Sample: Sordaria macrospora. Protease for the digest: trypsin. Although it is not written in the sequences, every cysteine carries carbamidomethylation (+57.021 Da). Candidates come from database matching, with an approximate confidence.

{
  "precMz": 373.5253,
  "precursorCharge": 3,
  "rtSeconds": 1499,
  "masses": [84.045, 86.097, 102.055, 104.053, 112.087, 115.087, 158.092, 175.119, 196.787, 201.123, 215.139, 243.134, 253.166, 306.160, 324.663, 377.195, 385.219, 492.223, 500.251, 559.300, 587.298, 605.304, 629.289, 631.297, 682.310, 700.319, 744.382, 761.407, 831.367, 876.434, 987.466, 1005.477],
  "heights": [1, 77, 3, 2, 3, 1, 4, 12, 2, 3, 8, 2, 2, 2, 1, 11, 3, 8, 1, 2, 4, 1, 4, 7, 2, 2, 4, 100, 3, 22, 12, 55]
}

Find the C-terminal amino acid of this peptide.
Arginine, R.

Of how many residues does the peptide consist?
Number of residues: 9.

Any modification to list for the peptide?
No, nothing to report.

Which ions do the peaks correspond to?
175.119 [y1 +R], 306.160 [y2 +M], 377.195 [y3 +A], 492.223 [y4 +D], 324.663 [y5 2+ +R], 761.407 [y6 +I], 876.434 [y7 +D], 1005.477 [y8 +E], 243.134 [b2 +IE], 158.092 [y1-NH3], 631.297 [y5-NH3], 744.382 [y6-NH3], 987.466 [y8-H2O], 215.139 [a2], 385.219 [internal DIR], 84.045 [E-H2O immonium], 86.097 [L/I immonium], 102.055 [E immonium], 104.053 [M immonium], 112.087 [R-NH3 immonium]

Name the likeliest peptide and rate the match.
IEDIRDAMR
Estimated confidence: confident

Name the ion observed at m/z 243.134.
m/z 243.134 is identified as b2, representing the first 2 residues (IE), charge 1+.

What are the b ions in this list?
b2.

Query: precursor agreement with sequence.
The expected m/z is 373.5256, making the error -0.8 ppm.